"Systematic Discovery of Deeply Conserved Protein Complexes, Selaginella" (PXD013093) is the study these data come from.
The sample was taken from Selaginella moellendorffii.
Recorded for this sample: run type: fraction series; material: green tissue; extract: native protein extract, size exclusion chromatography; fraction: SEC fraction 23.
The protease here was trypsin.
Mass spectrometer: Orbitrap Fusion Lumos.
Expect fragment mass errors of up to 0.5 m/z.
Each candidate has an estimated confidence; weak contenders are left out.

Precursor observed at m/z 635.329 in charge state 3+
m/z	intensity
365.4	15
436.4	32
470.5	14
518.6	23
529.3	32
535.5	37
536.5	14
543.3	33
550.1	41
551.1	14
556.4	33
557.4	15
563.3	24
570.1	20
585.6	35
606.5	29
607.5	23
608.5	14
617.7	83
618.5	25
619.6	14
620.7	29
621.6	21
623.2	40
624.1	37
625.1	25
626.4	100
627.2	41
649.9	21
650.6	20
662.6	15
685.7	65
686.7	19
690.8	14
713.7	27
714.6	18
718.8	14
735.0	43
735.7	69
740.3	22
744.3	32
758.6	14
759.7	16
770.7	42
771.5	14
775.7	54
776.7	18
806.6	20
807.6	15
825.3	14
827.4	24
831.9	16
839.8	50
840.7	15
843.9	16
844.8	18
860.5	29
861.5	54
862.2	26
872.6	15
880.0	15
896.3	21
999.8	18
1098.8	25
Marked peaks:
ion	m/z
y3	365.4
y4	436.4
y5	535.5
y6	606.5
y8	806.6
y16 2+	839.8
y17 2+	896.3
b10	1098.8
b10 2+	550.1
b11 2+	585.6
b12 2+	649.9
b13 2+	685.7
b14 2+	735.0
b15 2+	770.7
y5 iso1	536.5
Proposed sequence: LIEGTNEELVAEAVAM(ox)AK (high)
PTMs: oxidation on M16; Chemical formula: C81H138N20O30S; Intensity explained: 27%; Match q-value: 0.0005; From protein: Probable enoyl-CoA hydratase, mitochondrial (SELMODRAFT_124433, D8ST25); Location: 236-253; Organism: Selaginella moellendorffii; Order not shown by the fragments: E3-V10, M16-K18